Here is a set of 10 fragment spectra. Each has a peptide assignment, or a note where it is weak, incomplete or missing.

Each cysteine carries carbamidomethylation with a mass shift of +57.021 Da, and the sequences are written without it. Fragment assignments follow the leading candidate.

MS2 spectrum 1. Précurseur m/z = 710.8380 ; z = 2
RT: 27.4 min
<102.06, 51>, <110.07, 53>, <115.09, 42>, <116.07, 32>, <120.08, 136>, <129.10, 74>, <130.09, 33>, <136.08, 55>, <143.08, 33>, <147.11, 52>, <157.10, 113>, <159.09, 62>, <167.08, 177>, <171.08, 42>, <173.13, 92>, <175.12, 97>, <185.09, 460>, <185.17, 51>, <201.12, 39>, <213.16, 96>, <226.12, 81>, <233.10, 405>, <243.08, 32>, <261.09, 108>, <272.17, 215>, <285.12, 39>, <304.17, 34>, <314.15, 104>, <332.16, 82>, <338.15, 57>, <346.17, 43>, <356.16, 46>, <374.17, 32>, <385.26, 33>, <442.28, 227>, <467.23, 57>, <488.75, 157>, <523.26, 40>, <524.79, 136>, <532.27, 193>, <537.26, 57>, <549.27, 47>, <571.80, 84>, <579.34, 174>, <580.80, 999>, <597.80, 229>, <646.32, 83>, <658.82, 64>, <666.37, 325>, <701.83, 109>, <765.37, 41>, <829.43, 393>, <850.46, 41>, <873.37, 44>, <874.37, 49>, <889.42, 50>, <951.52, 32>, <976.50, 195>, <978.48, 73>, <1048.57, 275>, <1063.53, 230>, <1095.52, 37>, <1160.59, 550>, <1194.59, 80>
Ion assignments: 102.06 = a1; 110.07 = imm(H); 120.08 = imm(F); 136.08 = imm(Y); 157.10 = int(PS-28); 167.08 = int(PS-18); 175.12 = y1; 185.09 = int(PS); 233.10 = a2; 243.08 = b2-18; 261.09 = b2; 272.17 = y2; 314.15 = int(PSF-18); 332.16 = int(PSF); 385.26 = y3; 442.28 = y4; 488.75 = y8^2+; 523.26 = y9-18^2+; 532.27 = y9^2+; 579.34 = y5; 580.80 = y10^2+; 646.32 = y11^2+; 666.37 = y6; 701.83 = prec-18^2+; 829.43 = y7; 976.50 = y8; 1063.53 = y9; 1160.59 = y10
Possible sequences:
#1 EMPSFYSHGLPR (confidence 0.99)
Formula: C64H93N17O18S | Precursor mass error: +0.7 ppm | Bond coverage: 11 of 11 | Source protein: Double-stranded RNA-specific adenosine deaminase (ADAR, P55265)

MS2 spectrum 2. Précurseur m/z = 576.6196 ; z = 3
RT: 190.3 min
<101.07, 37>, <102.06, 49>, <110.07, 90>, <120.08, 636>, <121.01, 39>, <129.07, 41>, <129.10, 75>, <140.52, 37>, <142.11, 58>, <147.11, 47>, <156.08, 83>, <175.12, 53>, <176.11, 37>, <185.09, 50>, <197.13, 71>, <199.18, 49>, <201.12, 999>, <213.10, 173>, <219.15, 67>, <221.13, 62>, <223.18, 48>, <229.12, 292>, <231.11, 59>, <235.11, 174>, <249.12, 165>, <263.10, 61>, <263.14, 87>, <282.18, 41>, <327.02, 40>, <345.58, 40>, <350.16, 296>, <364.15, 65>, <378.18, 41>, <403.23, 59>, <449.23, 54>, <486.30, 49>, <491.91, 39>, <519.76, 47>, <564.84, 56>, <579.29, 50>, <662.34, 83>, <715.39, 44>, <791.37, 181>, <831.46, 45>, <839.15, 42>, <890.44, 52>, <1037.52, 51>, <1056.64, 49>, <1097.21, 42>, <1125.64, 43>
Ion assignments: 102.06 = imm(E); 110.07 = imm(H); 120.08 = imm(F); 156.08 = y1; 201.12 = a2; 213.10 = y2; 221.13 = int(FT-28); 229.12 = b2; 231.11 = int(FT-18); 235.11 = int(DF-28); 249.12 = int(FT); 263.10 = int(DF); 350.16 = y3; 364.15 = int(DFT); 449.23 = y4; 662.34 = y6; 791.37 = y7; 890.44 = y8; 1037.52 = y9
Possible sequences:
#1 N(+0.98)LVDFTFVENVVHGH (confidence 0.99)
Formula: C79H114N20O24 | Precursor mass error: +3.2 ppm | Bond coverage: 9 of 14 | Source protein: Sterol-4-alpha-carboxylate 3-dehydrogenase, decarboxylating (NSDHL, Q15738)

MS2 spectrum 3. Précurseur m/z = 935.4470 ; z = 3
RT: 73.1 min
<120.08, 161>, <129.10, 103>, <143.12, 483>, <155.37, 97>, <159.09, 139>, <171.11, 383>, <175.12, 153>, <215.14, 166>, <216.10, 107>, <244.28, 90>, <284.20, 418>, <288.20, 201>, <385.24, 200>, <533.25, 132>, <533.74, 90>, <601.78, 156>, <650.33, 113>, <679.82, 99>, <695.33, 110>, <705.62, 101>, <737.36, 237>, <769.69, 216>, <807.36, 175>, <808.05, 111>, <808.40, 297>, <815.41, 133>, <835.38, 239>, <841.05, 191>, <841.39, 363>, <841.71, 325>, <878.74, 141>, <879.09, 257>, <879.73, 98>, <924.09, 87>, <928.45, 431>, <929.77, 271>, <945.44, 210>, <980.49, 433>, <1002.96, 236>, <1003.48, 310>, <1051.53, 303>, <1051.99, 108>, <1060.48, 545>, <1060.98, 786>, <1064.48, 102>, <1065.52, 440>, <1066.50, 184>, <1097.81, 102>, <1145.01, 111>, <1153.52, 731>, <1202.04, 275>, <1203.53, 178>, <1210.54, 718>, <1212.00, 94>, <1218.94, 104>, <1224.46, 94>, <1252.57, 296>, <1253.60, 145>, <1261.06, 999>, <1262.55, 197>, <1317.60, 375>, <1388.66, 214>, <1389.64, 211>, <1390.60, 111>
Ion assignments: 120.08 = imm(F); 143.12 = a2; 159.09 = imm(W); 171.11 = b2; 175.12 = y1; 215.14 = int(IT); 216.10 = int(TN); 284.20 = b3; 288.20 = y2; 385.24 = b4; 533.25 = y8^2+; 601.78 = y9^2+; 815.41 = y12^2+; 878.74 = y20^3+; 928.45 = y7; 929.77 = prec-17^3+; 945.44 = y14^2+; 1002.96 = y15^2+; 1051.99 = y16-17^2+; 1060.48 = y16^2+; 1060.98 = y16^2+ M+1; 1065.52 = y8; 1145.01 = y17-17^2+; 1153.52 = y17^2+; 1202.04 = y18-17^2+; 1210.54 = y18^2+; 1252.57 = y19-17^2+; 1261.06 = y19^2+; 1317.60 = y20^2+; 1388.66 = y10
Possible sequences:
#1 GIITNWDDMEKIWHHSFYNELR (confidence 0.99)
Formula: C128H182N34O36S | Precursor mass error: +0.5 ppm | Bond coverage: 14 of 21

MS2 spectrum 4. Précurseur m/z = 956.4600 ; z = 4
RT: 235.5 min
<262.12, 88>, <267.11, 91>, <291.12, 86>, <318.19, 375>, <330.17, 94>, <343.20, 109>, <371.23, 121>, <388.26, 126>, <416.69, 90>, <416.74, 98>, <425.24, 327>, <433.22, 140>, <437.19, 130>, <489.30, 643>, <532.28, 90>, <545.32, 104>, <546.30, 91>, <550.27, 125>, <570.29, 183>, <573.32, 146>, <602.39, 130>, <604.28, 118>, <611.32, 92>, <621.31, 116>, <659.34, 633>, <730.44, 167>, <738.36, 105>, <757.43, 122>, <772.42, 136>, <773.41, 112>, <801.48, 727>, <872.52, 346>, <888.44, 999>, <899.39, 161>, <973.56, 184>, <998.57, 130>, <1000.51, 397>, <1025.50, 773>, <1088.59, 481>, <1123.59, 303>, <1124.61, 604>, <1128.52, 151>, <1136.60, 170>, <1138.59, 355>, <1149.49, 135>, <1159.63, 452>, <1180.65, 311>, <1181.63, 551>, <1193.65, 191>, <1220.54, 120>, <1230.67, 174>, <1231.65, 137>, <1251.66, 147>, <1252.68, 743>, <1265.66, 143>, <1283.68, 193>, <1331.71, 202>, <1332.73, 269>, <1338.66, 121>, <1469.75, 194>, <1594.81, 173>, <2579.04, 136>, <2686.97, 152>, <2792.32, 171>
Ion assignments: 291.12 = b3-18; 343.20 = int(QIT); 371.23 = y3-17; 388.26 = y3; 437.19 = b4; 489.30 = y4; 550.27 = b5; 602.39 = y5; 604.28 = b6-17; 621.31 = b6; 730.44 = y6; 738.36 = b13^2+; 801.48 = y7; 872.52 = y8; 899.39 = b8; 973.56 = y9; 1088.59 = y10; 1159.63 = y11; 1230.67 = y12; 1331.71 = y13
Possible sequences:
#1 GHNQLAYDGKDYIALN(+0.98)EDLSSWTAADTAAQITQLK (confidence 0.65)
#2 GHNQLAYDGKDYIALNEDLSSWTAADTAAQITQLK isolated at M+1 (confidence 0.25)
A deamidated peptide is hard to tell from a heavier isotope of the unmodified one.

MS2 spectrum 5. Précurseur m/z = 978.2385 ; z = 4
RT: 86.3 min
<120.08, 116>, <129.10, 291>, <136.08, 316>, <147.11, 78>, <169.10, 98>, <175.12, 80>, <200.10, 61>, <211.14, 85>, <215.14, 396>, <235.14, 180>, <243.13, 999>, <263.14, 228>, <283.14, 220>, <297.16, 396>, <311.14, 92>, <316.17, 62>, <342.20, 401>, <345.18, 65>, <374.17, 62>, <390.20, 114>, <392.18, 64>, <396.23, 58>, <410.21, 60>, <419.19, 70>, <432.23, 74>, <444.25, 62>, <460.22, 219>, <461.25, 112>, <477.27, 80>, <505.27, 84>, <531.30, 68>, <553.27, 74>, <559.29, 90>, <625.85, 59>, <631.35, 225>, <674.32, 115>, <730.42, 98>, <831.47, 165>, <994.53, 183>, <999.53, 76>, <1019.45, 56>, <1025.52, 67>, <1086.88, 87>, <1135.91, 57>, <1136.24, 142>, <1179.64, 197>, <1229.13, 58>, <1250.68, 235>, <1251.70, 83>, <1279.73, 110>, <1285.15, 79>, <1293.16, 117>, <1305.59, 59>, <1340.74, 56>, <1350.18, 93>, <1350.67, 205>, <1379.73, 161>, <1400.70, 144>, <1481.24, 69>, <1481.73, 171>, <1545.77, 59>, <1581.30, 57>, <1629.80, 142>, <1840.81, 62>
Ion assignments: 120.08 = imm(F); 136.08 = imm(Y); 169.10 = int(PA); 175.12 = y1; 200.10 = int(AQ); 215.14 = a2; 235.14 = int(VY-28); 243.13 = b2; 263.14 = int(VY); 297.16 = int(PAQ); 311.14 = int(YF); 316.17 = int(FPA); 342.20 = b3; 374.17 = int(EVY-18); 392.18 = int(EVY); 410.21 = int(VYF); 460.22 = int(PAQY); 461.25 = y4; 477.27 = a4; 505.27 = b4; 559.29 = int(PAQYV); 625.85 = y12^2+; 631.35 = y6; 674.32 = int(PAQYVD); 730.42 = y7; 831.47 = y8; 994.53 = y9; 999.53 = y18^2+; 1086.88 = y29^3+; 1135.91 = y30^3+; 1136.24 = y30^3+ M+1; 1179.64 = y11; 1250.68 = y12; 1293.16 = y23^2+; 1350.67 = y24^2+; 1379.73 = y13; 1481.73 = y26^2+; 1545.77 = y27^2+; 1581.30 = y28^2+; 1629.80 = y29^2+
Possible sequences:
#1 LEVYFPAQYVDQ(+0.98)TDLEKYNNVEAGKYTVGLGQTR (confidence 0.40)
#2 LEVYFPAQYVDQTDLEKYN(+0.98)NVEAGKYTVGLGQTR (confidence 0.20)
#3 LEVYFPAQYVDQTDLEKYNN(+0.98)VEAGKYTVGLGQTR (confidence 0.15)
#4 LEVYFPAQYVDQTDLEKYNNVEAGKYTVGLGQTR isolated at M+1 (confidence 0.15)
Source protein: Hydroxymethylglutaryl-CoA synthase, mitochondrial (HMGCS2, P54868)

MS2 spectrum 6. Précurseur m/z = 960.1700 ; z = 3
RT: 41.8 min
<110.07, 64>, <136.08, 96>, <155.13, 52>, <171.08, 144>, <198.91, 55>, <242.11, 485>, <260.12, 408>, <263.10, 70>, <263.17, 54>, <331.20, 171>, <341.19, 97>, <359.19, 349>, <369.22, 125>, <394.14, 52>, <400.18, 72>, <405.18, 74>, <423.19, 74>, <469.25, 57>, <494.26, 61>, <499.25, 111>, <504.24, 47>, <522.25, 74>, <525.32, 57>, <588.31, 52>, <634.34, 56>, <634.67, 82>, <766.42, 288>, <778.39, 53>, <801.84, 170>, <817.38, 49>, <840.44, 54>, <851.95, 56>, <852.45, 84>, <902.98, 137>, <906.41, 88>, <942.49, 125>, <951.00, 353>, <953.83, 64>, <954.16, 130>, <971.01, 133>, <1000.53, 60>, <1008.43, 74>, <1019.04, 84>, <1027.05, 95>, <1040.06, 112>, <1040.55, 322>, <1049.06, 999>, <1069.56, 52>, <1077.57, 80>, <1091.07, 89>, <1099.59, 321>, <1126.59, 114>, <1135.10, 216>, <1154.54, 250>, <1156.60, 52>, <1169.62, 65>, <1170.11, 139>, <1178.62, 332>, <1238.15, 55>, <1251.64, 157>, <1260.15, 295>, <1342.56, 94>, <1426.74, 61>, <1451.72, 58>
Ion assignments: 136.08 = imm(Y); 171.08 = b2-18; 242.11 = b3-18; 260.12 = b3; 263.17 = y4^2+; 331.20 = a4; 359.19 = b4; 369.22 = y3; 423.19 = int(YSAT); 494.26 = a5; 504.24 = b5-18; 522.25 = b5; 525.32 = y4; 851.95 = y15^2+; 852.45 = y15^2+ M+1; 942.49 = y17-17^2+; 951.00 = y17^2+; 953.83 = prec-18^3+; 954.16 = prec-17^3+; 1000.53 = y18^2+; 1040.06 = y19-18^2+; 1040.55 = y19-17^2+; 1049.06 = y19^2+; 1091.07 = y20-17^2+; 1099.59 = y20^2+; 1126.59 = y21-17^2+; 1135.10 = y21^2+; 1169.62 = y22-18^2+; 1170.11 = y22-17^2+; 1178.62 = y22^2+; 1251.64 = y23-17^2+; 1260.15 = y23^2+
Possible sequences:
#1 STAVYSATPVPTPSLPERTPGNERPPR isolated at M+1 (confidence 0.90)
Formula: C125H201N37O41 | Bond coverage: 11 of 26 | Source protein: Small ribosomal subunit protein mS35 (MRPS35, P82673)

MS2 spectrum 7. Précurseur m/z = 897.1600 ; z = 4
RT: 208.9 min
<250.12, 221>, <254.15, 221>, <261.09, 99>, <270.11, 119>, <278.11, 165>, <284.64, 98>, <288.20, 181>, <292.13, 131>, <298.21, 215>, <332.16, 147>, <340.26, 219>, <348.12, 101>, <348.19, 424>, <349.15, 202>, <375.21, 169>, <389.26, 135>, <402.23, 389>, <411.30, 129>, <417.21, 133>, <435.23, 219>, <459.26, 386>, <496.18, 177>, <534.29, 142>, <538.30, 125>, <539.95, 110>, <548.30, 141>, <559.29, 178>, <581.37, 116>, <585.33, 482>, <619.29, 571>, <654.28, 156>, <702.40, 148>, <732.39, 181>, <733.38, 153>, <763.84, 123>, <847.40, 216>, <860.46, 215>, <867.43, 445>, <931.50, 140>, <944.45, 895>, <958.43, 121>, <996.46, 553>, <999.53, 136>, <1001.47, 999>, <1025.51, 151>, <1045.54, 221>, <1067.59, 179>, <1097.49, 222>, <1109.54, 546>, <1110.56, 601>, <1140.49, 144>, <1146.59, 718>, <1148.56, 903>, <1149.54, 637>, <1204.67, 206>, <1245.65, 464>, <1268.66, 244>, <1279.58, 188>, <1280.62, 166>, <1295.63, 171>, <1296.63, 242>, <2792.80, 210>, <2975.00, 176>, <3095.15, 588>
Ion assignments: 270.11 = int(GPD); 348.12 = int(TDM); 389.26 = b3; 402.23 = y4; 459.26 = y5; 619.29 = y6; 847.40 = y8; 944.45 = y9; 958.43 = b17^2+; 1001.47 = y10; 1148.56 = y11; 1279.58 = y12
Possible sequences:
#1 KLFPNSLDQTDMHGDSEYNIMFGPDICGPGTK isolated at M+1 (confidence 0.85)
#2 another sequence or form (confidence 0.15)
Formula: C155H234N40O52S3 | Bond coverage: 10 of 31 | Source protein: Calreticulin (CALR, P27797)

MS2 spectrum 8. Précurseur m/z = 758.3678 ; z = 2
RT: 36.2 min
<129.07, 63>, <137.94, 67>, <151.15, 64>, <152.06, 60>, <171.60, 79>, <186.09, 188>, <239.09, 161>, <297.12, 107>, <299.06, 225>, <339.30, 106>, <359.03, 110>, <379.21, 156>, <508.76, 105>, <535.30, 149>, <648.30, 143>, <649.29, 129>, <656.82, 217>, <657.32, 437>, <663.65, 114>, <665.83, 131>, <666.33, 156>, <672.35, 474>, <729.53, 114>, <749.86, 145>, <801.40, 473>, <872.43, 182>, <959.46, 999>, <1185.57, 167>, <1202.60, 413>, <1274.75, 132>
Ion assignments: 186.09 = b2; 297.12 = b3-17; 379.21 = y3; 535.30 = y5; 656.82 = y13-18^2+; 657.32 = y13-17^2+; 665.83 = y13^2+; 666.33 = y13^2+ M+1; 672.35 = y6; 749.86 = prec-17^2+; 801.40 = y7; 872.43 = y8; 959.46 = y9; 1185.57 = y12-17; 1202.60 = y12
Possible sequences:
#1 GQQGSVSAEHGVGFR (confidence 0.99)
Formula: C63H98N22O22 | Precursor mass error: -1.0 ppm | Bond coverage: 8 of 14 | Source protein: D-2-hydroxyglutarate dehydrogenase, mitochondrial (D2HGDH, Q8N465)

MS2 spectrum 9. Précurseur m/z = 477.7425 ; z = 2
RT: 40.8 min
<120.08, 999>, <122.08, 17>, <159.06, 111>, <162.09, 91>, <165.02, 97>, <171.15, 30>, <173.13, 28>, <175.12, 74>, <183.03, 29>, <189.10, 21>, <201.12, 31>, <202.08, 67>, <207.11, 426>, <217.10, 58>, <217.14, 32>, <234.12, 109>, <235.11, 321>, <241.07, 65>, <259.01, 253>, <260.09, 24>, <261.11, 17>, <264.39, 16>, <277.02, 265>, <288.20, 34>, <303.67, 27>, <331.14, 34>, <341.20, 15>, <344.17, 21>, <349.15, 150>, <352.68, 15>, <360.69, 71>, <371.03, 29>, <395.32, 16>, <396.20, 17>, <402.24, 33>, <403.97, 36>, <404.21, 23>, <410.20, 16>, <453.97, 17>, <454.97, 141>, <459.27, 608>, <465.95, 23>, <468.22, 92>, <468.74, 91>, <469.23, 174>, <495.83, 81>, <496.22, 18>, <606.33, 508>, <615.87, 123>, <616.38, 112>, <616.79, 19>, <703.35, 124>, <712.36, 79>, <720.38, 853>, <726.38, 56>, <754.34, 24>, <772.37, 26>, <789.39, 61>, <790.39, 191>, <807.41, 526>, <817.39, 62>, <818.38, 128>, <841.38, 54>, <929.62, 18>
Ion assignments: 120.08 = imm(F); 175.12 = y1; 202.08 = int(SN); 207.11 = a2; 217.10 = b2-18; 235.11 = b2; 288.20 = y2; 303.67 = y5^2+; 331.14 = b3-18; 349.15 = b3; 360.69 = y6^2+; 402.24 = y3; 404.21 = y7^2+; 459.27 = y4; 468.22 = a4; 468.74 = prec-18^2+; 469.23 = prec-17^2+; 496.22 = b4; 606.33 = y5; 703.35 = y6-17; 720.38 = y6; 789.39 = y7-18; 790.39 = y7-17; 807.41 = y7
Possible sequences:
#1 FSNFGNLR (confidence 0.99)
Formula: C43H63N13O12 | Precursor mass error: -1.5 ppm | Bond coverage: 7 of 7 | Source protein: Liprin-beta-1 (PPFIBP1, Q86W92)

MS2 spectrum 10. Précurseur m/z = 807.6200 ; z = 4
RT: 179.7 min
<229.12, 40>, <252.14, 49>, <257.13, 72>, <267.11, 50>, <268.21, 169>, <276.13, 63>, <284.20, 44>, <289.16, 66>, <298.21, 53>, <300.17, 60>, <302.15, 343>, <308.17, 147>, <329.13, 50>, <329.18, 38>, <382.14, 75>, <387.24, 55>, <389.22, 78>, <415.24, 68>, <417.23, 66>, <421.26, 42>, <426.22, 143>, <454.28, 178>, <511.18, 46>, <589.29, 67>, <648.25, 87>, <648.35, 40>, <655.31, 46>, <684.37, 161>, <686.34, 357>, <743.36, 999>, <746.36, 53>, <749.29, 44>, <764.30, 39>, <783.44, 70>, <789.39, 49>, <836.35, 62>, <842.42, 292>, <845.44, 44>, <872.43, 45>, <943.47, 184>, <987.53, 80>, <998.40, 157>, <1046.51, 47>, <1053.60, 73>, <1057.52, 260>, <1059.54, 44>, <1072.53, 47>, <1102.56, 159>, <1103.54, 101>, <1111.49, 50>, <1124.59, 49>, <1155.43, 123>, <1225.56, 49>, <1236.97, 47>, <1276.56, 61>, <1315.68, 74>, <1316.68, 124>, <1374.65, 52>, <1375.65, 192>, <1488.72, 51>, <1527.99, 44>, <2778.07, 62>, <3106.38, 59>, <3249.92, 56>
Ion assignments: 229.12 = int(EV); 267.11 = int(EH); 289.16 = y2; 300.17 = int(LW); 382.14 = b3; 426.22 = y3; 511.18 = b4; 589.29 = y4; 686.34 = y5; 743.36 = y6; 746.36 = y24^4+; 749.29 = b6; 842.42 = y7; 943.47 = y8; 1057.52 = y9; 1155.43 = b9; 1374.65 = y11; 1375.65 = y11 M+1
Possible sequences:
#1 DEHEHTYQDKEEVVLWMNTVGPYHNR isolated at M+1 (confidence 0.90)
Formula: C141H204N40O46S | Bond coverage: 14 of 25 | Source protein: Transmembrane 9 superfamily member 3 (TM9SF3, Q9HD45)

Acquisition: Sample source (organism): Homo sapiens. Fragmentation | HCD.